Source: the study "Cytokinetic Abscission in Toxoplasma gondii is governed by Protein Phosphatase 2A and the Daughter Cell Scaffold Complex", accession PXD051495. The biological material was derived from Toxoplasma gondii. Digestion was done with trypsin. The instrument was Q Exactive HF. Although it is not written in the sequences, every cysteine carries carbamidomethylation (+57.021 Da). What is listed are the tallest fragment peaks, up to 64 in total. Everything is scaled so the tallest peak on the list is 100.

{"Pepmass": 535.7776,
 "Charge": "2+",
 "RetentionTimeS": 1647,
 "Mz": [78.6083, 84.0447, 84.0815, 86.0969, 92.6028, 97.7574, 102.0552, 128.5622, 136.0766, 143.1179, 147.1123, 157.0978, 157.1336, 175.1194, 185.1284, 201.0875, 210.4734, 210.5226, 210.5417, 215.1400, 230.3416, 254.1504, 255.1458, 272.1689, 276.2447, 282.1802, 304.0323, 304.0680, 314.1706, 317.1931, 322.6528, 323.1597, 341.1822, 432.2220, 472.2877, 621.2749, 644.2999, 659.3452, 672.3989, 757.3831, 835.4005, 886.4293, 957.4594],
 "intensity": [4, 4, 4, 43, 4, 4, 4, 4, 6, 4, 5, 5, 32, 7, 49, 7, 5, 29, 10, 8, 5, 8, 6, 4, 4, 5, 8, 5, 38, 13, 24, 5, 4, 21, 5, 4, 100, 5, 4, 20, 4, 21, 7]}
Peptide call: LAELPDDAAR
Certainty: very strong, 99%
Could also be: none in contention
Calculated mass: 1069.5404 Da; Precursor mass error: +0.2 ppm; Intensity explained: 70%; Bonds covered: 7 of 9; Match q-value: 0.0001; Residues whose order the peaks leave open: P5-D6
Marked peaks: [(84.0447, "imm E-H2O"), (86.0969, "imm L/I"), (102.0552, "imm E"), (157.1336, "a2"), (175.1194, "y1"), (185.1284, "b2"), (201.0875, "int. AE"), (314.1706, "b3"), (317.1931, "y3"), (322.6528, "y6²⁺"), (432.2220, "y4"), (644.2999, "y6"), (757.3831, "y7"), (886.4293, "y8"), (957.4594, "y9")]